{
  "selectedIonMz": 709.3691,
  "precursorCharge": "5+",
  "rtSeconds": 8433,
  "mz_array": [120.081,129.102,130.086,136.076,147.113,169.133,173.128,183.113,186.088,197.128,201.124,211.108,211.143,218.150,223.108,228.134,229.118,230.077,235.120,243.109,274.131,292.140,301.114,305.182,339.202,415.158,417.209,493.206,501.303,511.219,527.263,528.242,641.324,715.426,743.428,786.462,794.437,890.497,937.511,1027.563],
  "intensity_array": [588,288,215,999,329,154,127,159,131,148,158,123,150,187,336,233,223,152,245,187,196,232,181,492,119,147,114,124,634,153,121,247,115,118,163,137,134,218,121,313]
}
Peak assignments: 147.11 y1, 218.15 y2, 305.18 y3, 501.30 y5, 743.43 y7, 890.50 y8, 1027.56 y9, 228.13 b2, 528.24 b5, 641.32 b6, 129.10 y1-H2O, 130.09 y1-NH3, 201.12 y2-NH3, 211.11 b2-NH3, 511.22 b5-NH3, 169.13 int PV-CO, 186.09 int GQ, 197.13 int PV, 230.08 int ND, 235.12 int PH, 243.11 int NQ, 292.14 int GPH, 301.11 int DGQ, 339.20 int PAGL, 415.16 int NDGQ, 493.21 int SYNQ, 527.26 int HFLE, 120.08 imm. F, 136.08 imm. Y
Matches:
1. LNDGQISYNQFVGPHPAGLVGTHIHFLEPVSAK (90%)
Mods: none | Calculated mass: 3541.8106 Da | Mass error: -0.4 ppm | Bonds covered: 10 of 32 | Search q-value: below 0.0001 | From protein: Na(+)-translocating NADH-quinone reductase subunit A (nqrA, B4EUT4) | Taxon: Proteus mirabilis | Order not fixed by the main ion series: L1-N2, D3-Q5, S7-I24, L27-E28, P29-V30

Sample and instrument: Species in the dataset: Candida albicans and Proteus mirabilis HI4320. Conditions of this sample: strain: HI4320; medium: KBM cell culture medium; treatment: none (unconditioned medium); time: 5 h. Proteolysis was carried out with trypsin. Data were collected on Q Exactive HF.